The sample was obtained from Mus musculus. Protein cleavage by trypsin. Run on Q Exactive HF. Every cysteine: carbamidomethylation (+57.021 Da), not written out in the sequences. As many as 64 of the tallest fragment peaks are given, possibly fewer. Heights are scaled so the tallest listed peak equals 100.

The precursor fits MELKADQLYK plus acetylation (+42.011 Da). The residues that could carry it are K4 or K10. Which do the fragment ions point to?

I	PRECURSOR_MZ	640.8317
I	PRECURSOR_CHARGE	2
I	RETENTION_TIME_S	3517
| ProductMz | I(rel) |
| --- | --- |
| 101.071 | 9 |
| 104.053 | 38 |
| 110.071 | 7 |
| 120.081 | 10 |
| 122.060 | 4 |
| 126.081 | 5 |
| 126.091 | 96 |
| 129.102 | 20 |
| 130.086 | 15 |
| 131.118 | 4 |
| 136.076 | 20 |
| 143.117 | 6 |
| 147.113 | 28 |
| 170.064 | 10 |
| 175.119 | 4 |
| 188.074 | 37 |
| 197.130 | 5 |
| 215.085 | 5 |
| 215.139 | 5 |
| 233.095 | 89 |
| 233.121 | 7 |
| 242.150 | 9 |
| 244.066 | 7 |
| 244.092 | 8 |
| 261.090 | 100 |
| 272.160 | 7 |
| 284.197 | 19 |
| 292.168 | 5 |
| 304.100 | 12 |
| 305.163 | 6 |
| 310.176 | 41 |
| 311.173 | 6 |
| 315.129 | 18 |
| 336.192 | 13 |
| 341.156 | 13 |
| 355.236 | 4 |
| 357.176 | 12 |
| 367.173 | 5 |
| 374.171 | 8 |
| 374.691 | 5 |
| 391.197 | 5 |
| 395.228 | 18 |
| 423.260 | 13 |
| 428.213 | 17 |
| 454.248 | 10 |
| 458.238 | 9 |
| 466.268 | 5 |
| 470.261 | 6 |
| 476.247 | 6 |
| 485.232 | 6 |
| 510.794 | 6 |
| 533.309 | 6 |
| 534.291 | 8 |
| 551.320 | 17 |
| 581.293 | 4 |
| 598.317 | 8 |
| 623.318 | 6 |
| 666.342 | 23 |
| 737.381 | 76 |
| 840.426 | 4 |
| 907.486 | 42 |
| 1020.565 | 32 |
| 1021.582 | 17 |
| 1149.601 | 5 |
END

The location is K4: MELK[+42.0106]ADQLYK. Supporting ion data: y1+ at 147.113, y2+ at 310.176 and y6+ at 737.381. Fit: K4, not K10.

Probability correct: 99%
Labelled peaks: 147.113 y1+ +K | 310.176 y2+ +Y | 423.260 y3+ +L | 551.320 y4+ +Q | 666.342 y5+ +D | 737.381 y6+ +A | 907.486 y7+ +K[+42.0106] | 454.248 y7++ | 1020.565 y8+ +L | 510.794 y8++ | 1149.601 y9+ +E | 261.090 b2+ +ME | 374.171 b3+ +L | 129.102 y1-H2O+ | 130.086 y1-NH3+ | 292.168 y2-H2O+ | 533.309 y4-H2O+ | 534.291 y4-NH3+ | 233.095 a2+ | 242.150 internal K[+42.0106]A | 244.092 internal DQ | 284.197 internal LK[+42.0106] | 315.129 internal ADQ | 355.236 internal LK[+42.0106]A | 357.176 internal K[+42.0106]AD | 428.213 internal ADQL | 470.261 internal LK[+42.0106]AD | 485.232 internal K[+42.0106]ADQ | 101.071 imm. Q | 104.053 imm. M | 126.091 imm. K(ac)-NH3 | 136.076 imm. Y | 143.117 imm. K(ac)